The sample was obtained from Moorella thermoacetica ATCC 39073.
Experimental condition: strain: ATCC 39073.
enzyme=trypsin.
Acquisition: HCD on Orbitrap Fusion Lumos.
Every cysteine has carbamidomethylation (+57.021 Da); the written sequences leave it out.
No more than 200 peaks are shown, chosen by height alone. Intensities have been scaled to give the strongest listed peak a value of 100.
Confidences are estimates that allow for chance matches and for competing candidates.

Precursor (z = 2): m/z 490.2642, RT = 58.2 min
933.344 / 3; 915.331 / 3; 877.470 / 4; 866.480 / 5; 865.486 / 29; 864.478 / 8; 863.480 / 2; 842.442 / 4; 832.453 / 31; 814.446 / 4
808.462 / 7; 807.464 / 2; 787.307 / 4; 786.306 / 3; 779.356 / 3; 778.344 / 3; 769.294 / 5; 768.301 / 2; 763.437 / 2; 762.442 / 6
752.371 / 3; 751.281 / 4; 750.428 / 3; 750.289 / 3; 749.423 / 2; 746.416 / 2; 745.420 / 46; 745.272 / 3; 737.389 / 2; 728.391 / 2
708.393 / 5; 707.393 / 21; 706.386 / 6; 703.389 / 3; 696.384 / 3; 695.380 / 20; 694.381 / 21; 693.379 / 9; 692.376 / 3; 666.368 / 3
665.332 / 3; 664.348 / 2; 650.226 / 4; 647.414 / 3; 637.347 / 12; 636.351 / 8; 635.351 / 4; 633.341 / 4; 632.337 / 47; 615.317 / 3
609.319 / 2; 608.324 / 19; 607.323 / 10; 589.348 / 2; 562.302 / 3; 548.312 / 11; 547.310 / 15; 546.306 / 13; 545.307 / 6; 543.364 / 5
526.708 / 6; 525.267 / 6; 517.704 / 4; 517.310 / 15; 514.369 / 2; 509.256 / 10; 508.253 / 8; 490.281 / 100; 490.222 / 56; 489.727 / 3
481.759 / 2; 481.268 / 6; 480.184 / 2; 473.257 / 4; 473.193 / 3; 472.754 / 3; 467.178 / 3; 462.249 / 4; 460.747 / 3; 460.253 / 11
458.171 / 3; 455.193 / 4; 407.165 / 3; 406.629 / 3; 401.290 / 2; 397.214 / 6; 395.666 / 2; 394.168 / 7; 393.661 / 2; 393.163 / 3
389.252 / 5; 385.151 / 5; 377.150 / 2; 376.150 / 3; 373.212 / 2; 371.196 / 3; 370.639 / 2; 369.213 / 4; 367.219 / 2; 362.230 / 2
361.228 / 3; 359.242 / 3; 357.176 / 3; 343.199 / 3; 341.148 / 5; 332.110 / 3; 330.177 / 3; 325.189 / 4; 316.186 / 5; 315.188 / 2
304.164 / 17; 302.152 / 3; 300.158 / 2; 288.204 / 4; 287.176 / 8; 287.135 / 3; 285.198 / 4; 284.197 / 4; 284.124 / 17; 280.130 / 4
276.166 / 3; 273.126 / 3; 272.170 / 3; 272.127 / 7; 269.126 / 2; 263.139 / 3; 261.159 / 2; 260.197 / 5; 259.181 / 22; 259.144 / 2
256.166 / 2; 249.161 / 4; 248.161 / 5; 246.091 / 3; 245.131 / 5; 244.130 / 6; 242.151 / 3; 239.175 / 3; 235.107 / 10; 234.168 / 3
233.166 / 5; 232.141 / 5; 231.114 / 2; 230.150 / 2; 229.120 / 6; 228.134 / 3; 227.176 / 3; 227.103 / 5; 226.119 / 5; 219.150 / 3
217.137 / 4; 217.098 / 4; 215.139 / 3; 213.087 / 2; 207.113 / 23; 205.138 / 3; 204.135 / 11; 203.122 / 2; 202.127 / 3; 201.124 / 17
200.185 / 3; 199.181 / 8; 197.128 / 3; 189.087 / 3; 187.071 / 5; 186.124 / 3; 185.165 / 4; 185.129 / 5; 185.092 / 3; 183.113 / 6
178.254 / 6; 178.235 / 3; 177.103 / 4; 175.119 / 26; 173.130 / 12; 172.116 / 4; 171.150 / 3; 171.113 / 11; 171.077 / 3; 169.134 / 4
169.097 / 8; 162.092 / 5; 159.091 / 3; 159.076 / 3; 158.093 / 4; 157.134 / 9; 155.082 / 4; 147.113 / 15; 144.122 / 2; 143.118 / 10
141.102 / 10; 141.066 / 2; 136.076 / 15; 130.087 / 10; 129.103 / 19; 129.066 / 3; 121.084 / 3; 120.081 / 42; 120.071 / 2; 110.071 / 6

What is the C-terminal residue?
That is arginine (R).

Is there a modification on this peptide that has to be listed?
No modification to report.

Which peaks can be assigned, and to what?
y5 632.337
y6 745.420
imm(F) 120.081
y7 832.453
y1 175.119
a2 207.113
y4 517.310
b2 235.107
y3 389.252
y5 M+1 633.341
y1-NH3 158.093
b2-H2O 217.098
y7-H2O 814.446
int QIT-H2O 325.189
imm(F) M+1 121.084
int LDQ 357.176
int QIT 343.199
y2 276.166
y5-NH3 615.317
y6++ 373.212
y2-NH3 259.144
y6-NH3 728.391

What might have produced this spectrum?
FSLDQITR (near certain)

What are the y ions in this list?
y1, y2, y3, y4, y5, y6 and y7.

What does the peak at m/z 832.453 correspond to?
m/z: 832.453 | Ion: y7 | Description: the last 7 residues (SLDQITR), charge 1+